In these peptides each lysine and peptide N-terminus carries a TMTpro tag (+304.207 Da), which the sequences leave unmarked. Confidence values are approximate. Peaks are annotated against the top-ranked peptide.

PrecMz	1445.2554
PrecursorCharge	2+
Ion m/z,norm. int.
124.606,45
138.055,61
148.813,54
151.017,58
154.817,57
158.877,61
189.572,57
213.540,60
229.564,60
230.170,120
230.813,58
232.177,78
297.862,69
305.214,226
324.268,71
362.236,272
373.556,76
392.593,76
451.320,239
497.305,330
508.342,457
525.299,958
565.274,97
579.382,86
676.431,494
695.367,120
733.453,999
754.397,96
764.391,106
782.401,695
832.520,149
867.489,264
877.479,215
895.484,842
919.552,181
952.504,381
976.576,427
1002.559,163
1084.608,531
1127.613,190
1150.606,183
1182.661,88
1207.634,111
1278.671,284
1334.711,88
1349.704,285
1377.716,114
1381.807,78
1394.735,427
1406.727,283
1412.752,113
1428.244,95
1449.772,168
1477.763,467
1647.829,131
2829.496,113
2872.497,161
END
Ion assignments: none
Rank 1: no reliable match

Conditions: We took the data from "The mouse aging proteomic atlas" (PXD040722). The sample comes from Mus musculus. Recorded for this sample: strain: C57BL/6J; genotype: wild type; mixed in run: ages 6, 15, 24 and 30 months. Peptides were generated by digestion with trypsin. Acquisition was done on Orbitrap Fusion Lumos.